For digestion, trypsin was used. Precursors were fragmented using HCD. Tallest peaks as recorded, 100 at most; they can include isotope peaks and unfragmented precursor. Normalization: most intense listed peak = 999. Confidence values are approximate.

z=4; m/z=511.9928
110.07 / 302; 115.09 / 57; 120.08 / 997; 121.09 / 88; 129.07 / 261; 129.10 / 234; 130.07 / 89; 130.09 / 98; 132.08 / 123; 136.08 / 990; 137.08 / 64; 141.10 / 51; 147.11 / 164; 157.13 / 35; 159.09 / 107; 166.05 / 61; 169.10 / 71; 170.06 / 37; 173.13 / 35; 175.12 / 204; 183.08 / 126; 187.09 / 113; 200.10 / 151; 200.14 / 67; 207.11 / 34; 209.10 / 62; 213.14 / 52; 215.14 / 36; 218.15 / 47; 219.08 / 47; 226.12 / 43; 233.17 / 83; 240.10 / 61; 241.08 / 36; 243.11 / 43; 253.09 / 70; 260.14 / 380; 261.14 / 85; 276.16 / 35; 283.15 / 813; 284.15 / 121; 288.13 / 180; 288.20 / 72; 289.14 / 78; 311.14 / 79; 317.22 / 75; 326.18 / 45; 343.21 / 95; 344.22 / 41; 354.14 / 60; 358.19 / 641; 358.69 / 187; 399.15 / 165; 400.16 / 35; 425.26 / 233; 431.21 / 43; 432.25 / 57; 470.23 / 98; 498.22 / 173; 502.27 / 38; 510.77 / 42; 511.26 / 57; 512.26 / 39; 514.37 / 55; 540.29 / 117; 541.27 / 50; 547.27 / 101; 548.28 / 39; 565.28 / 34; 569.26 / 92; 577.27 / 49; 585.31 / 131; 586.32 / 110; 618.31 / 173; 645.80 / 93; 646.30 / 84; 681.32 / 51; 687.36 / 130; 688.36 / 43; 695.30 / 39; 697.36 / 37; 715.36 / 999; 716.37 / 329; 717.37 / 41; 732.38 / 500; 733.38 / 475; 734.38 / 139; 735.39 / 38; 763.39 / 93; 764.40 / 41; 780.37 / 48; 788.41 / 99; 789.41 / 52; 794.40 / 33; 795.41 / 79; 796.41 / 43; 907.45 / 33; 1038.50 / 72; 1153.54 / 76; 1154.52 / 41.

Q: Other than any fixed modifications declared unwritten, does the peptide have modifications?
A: Modifications to report: none.

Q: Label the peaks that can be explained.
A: y(1)+ +R 175.12 | y(2)+ +L 288.20 | y(3)+ +H 425.26 | y(3)++ 213.14 | y(4)+ +D 540.29 | y(5)+ +F 687.36 | y(6)+ +T 788.41 | y(8)+ +SY 1038.50 | y(9)+ +D 1153.54 | y(9)++ 577.27 | y(10)++ +H 645.80 | y(11)++ +A 681.32 | b(2)+ +AQ 200.10 | b(2)-NH3+ 183.08 | b(3)-H2O+ 311.14 | Imm-H 110.07 | Imm-F 120.08 | Imm-Y 136.08 | Imm-F M+1 121.09 | Imm-Y M+1 137.08 | y(10)++ M+1 646.30 | y(5)+ M+1 688.36 | y(6)+ M+1 789.41

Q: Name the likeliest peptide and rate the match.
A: AQEQNLAHDSYTFDHLR (prob. 99%)

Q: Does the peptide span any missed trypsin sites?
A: Missed sites: 0.

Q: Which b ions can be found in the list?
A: b2.